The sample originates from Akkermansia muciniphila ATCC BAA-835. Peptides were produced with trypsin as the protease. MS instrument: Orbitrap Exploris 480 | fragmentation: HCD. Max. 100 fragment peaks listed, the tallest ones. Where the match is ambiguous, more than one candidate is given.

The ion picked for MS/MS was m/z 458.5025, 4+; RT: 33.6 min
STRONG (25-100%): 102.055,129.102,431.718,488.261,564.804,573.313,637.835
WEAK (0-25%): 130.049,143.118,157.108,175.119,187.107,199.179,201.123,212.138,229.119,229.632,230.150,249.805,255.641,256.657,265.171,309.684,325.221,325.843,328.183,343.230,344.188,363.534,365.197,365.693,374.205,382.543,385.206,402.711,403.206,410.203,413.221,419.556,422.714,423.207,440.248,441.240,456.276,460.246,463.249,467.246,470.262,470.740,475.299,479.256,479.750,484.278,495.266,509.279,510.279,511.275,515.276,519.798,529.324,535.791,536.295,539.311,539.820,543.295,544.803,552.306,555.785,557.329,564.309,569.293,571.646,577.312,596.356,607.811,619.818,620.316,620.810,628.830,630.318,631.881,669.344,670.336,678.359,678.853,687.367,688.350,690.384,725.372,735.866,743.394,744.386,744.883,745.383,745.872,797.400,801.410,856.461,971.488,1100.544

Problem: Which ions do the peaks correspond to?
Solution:
ion	m/z
y1	175.12
y4++	309.68
y5++	374.21
y5+++	249.81
y6++	431.72
y7++	488.26
y7+++	325.84
y8++	544.80
y8+++	363.53
y9++	573.31
y9+++	382.54
y10++	637.84
y11++	687.37
y12++	744.88
y14+++	577.31
b2	230.15
b3	343.23
b4++	229.63
b5	557.33
b7	743.39
y1-H2O	157.11
y5-H2O++	365.20
y5-NH3++	365.69
y6-H2O++	422.71
y6-NH3++	423.21
y7-H2O++	479.26
y7-NH3++	479.75
y8-H2O++	535.79
y8-NH3++	536.30
y9-H2O++	564.31
y9-NH3++	564.80
y10-H2O++	628.83
y11-H2O++	678.36
y11-NH3++	678.85
b2-H2O	212.14
b3-H2O	325.22
b4-H2O	440.25
b6-NH3	669.34
int(LD-CO)	201.12
int(LD)	229.12
E immonium	102.06
y12++ iso1	745.38

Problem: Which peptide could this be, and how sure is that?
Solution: TKLDVEGILDEMRRR
Confidence: high, 99%

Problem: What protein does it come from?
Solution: Small ribosomal subunit protein bS21 (rpsU, B2UNE2), residues 21 to 35.

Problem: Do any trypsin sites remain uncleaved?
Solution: Cleavage did not occur after K2, R13 and R14; the total is 3.

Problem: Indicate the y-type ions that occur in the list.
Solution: y1, y4, y5, y6, y7, y8, y9, y10, y11, y12 and y14.

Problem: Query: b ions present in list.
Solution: b2, b3, b4, b5 and b7.